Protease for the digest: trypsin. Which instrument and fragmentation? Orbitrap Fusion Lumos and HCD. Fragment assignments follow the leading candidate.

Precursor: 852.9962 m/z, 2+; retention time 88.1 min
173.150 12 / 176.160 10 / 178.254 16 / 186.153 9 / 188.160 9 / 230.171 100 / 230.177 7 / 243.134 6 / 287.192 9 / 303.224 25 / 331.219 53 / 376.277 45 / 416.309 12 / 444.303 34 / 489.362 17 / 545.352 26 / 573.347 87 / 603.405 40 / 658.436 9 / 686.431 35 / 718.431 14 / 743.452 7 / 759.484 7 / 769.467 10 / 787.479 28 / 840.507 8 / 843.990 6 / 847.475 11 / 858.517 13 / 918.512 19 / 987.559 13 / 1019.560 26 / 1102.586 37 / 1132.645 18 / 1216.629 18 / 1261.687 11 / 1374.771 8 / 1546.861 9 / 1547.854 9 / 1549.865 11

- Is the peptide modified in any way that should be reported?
  Yes. Modification entry: a TMT 6/10/11-plex tag on the N-terminus and a TMT 6/10/11-plex tag on K11.

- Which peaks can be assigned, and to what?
  376.277: y1 +K[TMT6plex], 489.362: y2 +L, 603.405: y3 +N, 718.431: y4 +D, 847.475: y5 +E, 918.512: y6 +A, 1019.560: y7 +T, 1132.645: y8 +L, 1261.687: y9 +E, 1374.771: y10 +L, 331.219: b1 +[TMT6plex]-T, 444.303: b2 +L, 573.347: b3 +E, 686.431: b4 +L, 787.479: b5 +T, 858.517: b6 +A, 987.559: b7 +E, 1102.586: b8 +D, 1216.629: b9 +N, 769.467: b5-H2O, 840.507: b6-H2O, 303.224: a1, 416.309: a2, 545.352: a3, 658.436: a4, 759.484: a5, 843.990: precursor-H2O 2+, 243.134: internal LE, 230.171: cleaved tag

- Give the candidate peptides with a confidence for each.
  [TMT6plex]-TLELTAEDNLK[TMT6plex] [99%]

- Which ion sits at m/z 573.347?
  The ion observed at m/z 573.347 is b3. It represents the first 3 residues (TLE), charge 1+.

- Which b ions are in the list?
  b1, b2, b3, b4, b5, b6, b7, b8 and b9.

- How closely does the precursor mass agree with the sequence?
  By calculation the m/z is 852.9928, which means an error of +3.9 ppm.